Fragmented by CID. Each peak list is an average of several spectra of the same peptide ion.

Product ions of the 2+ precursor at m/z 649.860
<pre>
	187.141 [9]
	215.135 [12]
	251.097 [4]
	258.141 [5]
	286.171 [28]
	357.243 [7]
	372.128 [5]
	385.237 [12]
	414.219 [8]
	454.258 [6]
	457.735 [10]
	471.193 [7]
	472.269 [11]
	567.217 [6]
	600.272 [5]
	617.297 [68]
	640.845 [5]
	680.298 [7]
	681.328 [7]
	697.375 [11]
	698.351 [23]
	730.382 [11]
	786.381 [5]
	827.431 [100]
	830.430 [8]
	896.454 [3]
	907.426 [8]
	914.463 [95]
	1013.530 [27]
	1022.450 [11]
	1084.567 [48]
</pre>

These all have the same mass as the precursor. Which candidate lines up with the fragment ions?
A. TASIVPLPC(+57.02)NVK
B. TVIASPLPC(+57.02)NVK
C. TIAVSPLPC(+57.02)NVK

Choice C, TIAVSPLPC(+57.02)NVK.

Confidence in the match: 99%
Matched peaks: {"187.141": "a2+", "215.135": "b2+", "258.141": "internal AVS", "286.171": "b3+", "357.243": "a4+", "372.128": "internal PC(+57.02)N", "385.237": "b4+", "414.219": "y7++", "454.258": "b5-H2O+", "457.735": "y8++", "471.193": "internal PC(+57.02)NV", "472.269": "b5+", "600.272": "y5-NH3+", "617.297": "y5+", "640.845": "prec-H2O++", "681.328": "internal PLPC(+57.02)NV", "730.382": "y6+", "827.431": "y7+", "896.454": "y8-H2O+", "914.463": "y8+", "1013.530": "y9+", "1084.567": "y10+"}